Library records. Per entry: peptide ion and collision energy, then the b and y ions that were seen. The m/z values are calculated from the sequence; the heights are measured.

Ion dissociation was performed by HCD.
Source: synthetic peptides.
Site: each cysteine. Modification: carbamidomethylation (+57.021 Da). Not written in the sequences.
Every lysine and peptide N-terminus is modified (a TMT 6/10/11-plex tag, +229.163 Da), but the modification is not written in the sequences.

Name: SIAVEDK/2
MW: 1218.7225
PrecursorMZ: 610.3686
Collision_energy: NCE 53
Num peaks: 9
317.202 100 b1
376.276 33 y1
430.286 49 b2
491.303 7 y2
501.323 50 b3
600.392 8 b4
620.345 7 y3
790.451 3 y5
844.461 3 b6

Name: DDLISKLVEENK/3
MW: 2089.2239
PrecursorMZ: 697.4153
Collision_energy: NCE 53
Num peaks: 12
345.197 25 b1
376.276 11 y1
460.224 100 b2
490.319 6 y2
565.845 3 b6^2
573.308 27 b3
619.361 3 y3
659.411 1 y7^2
686.392 10 b4
748.404 3 y4
773.424 5 b5
847.472 2 y5

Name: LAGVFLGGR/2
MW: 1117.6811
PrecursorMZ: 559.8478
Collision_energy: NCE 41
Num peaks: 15
175.119 44 y1
232.140 6 y2
289.162 13 y3
343.254 39 b1
402.246 12 y4
414.291 21 b2
471.313 54 b3
549.314 15 y5
570.381 100 b4
648.383 5 y6
705.404 24 y7
717.450 69 b5
776.441 57 y8
830.534 11 b6
887.555 7 b7

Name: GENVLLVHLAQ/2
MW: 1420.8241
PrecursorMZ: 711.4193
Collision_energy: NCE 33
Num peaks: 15
147.076 6 y1
218.114 4 y2
331.198 4 y3
416.234 1 b2
468.257 18 y4
530.277 3 b3
546.324 100 b8^2
567.325 3 y5
602.866 44 b9^2
629.346 16 b4
638.385 31 b10^2
742.430 30 b5
855.514 50 b6
954.582 74 b7
1091.641 4 b8

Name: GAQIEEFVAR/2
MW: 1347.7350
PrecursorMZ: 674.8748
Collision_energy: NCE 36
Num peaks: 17
175.119 100 y1
246.156 7 y2
287.192 12 b1
358.229 12 b2
486.287 30 b3
492.293 22 y4
599.371 19 b4
621.336 17 y5
728.414 25 b5
750.378 6 y6
857.457 44 b6
863.462 7 y7
991.521 3 y8
1004.525 22 b7
1062.558 6 y9
1103.593 8 b8
1174.631 10 b9

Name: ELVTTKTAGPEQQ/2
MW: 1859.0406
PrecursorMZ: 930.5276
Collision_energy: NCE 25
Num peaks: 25
275.135 8 y2
359.213 24 b1
472.297 22 b2
501.230 24 y4
558.252 29 y5
565.863 11 b6^2
571.365 31 b3
616.387 9 b7^2
629.289 11 y6
651.905 28 b8^2
672.413 9 b4
680.416 19 b9^2
730.337 11 y7
773.461 9 b5
793.464 49 b11^2
857.493 100 b12^2
1087.594 5 y8
1130.719 12 b6
1188.642 7 y9
1231.766 10 b7
1289.690 20 y10
1302.803 19 b8
1359.825 13 b9
1388.758 8 y11
1501.842 7 y12

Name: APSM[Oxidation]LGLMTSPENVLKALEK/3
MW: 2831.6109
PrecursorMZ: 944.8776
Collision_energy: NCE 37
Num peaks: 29
301.207 100 b1
376.276 61 y1
398.260 3 b2
485.292 11 b3
505.318 21 y2
523.852 13 y5^2
580.394 14 y6^2
618.402 22 y3
629.929 8 y7^2
632.328 10 b4
686.950 21 y8^2
689.440 43 y4
745.412 6 b5
799.998 47 y10^2
802.433 12 b6
843.514 25 y11^2
894.038 20 y12^2
915.517 11 b7
959.558 18 y13^2
1016.100 7 y14^2
1044.611 13 y15^2
1072.597 2 b16^2
1101.153 5 y16^2
1108.115 3 b17^2
1147.605 4 b9
1159.781 16 y6
1266.713 4 y19^2
1372.893 3 y8
1598.988 7 y10

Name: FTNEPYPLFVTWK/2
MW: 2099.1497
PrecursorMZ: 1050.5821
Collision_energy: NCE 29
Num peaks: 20
376.276 24 y1
377.239 15 b1
478.286 13 b2
562.355 21 y2
592.329 17 b3
663.403 39 y3
721.372 100 b4
762.471 15 y4
818.425 6 b5
909.540 14 y5
981.488 38 b6
1119.676 46 y7
1191.625 8 b8
1338.693 14 b9
1379.792 78 y9
1437.762 25 b10
1508.835 8 y10
1538.809 15 b11
1723.926 13 y12
1724.889 7 b12

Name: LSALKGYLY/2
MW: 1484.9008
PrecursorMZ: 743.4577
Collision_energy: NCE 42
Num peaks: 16
182.081 3 y1
295.165 3 y2
343.254 59 b1
430.286 64 b2
486.336 26 b5^2
501.323 100 b3
514.847 50 b6^2
596.379 55 b7^2
614.407 74 b4
652.921 16 b8^2
872.508 41 y5
971.665 3 b5
985.592 16 y6
1028.687 4 b6
1056.629 11 y7
1143.661 29 y8

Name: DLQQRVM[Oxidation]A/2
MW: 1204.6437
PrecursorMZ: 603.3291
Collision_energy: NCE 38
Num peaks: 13
237.090 21 y2
336.159 6 y3
345.197 79 b1
435.753 100 b5^2
458.281 46 b2
485.288 23 b6^2
492.260 4 y4
558.805 16 b7^2
586.340 96 b3
620.318 4 y5
714.398 26 b4
748.377 7 y6
861.461 24 y7

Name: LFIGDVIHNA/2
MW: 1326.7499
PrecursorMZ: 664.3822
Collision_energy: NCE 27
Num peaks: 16
204.098 5 y2
341.157 50 y3
343.254 4 b1
454.241 6 y4
490.323 2 b2
553.309 9 y5
562.837 100 b8^2
603.407 3 b3
619.858 88 b9^2
725.358 1 y7
775.455 19 b5
838.442 1 y8
874.524 21 b6
985.510 2 y9
987.608 56 b7
1124.667 3 b8